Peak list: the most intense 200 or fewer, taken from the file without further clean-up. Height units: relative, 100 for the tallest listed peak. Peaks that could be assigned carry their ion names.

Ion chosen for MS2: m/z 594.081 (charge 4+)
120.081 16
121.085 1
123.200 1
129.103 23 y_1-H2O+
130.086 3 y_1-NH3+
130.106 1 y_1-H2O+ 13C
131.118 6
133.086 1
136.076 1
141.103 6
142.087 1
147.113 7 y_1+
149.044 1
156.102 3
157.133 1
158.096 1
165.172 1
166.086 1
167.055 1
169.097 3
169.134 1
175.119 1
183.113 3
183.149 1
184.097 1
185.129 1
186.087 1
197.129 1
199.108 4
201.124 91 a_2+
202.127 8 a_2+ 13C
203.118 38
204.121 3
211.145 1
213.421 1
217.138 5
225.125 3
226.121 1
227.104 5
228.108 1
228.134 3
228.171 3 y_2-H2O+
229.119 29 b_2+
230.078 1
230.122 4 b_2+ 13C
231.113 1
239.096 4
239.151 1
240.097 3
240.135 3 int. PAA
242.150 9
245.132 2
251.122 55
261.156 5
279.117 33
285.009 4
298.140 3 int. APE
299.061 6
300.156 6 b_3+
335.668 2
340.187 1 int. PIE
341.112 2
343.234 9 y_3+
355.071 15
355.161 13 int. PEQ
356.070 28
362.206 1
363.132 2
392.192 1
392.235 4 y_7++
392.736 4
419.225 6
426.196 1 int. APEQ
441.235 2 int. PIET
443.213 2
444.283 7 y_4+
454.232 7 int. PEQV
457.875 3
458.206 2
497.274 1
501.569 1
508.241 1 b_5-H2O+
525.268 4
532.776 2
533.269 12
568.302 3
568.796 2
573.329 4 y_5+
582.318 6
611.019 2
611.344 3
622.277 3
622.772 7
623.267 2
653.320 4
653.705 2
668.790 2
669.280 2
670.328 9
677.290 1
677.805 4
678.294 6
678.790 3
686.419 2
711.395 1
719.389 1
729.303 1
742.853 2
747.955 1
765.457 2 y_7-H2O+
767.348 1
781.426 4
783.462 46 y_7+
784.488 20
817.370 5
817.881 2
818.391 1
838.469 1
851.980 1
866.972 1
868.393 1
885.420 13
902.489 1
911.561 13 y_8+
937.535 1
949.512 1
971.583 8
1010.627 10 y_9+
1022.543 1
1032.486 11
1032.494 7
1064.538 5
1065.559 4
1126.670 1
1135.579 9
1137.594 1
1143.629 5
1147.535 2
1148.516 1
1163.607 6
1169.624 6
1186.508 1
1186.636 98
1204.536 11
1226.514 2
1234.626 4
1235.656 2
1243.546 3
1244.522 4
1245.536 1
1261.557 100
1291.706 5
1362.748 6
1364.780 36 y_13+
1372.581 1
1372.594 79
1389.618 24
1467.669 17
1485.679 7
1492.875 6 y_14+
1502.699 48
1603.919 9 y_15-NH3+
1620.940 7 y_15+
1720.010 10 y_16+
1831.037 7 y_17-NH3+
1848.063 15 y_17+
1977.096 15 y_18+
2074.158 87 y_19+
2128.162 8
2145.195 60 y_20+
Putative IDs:
1) DIAPEQVQKPAADVKPIETPVK (secure, 99%)
Mods: none; Molecular formula: C106H177N27O34; Calculated monoisotopic mass: 2372.2951 Da; Explained intensity: 37%; Cleavages seen: 15 of 21; Source protein: Translation initiation factor eIF2B subunit delta (LOC113496780, A0A7E5VUG7); Protein's organism: Trichoplusia ni; Order not fixed by the main ion series: D1-I2, P10-D13, P16-I17, P20-V21

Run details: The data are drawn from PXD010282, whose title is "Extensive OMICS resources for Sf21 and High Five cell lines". The study's record names Spodoptera frugiperda and Trichoplusia ni. Recorded for this sample: strain: High Five; material: cells; extract: tryptic peptides, high pH reversed-phase prefractionated; method: MaxQuant Andromeda peak list, HCD FTMS. Digest: trypsin. Fragments with a clear isotope pattern were recalculated as singly charged ions.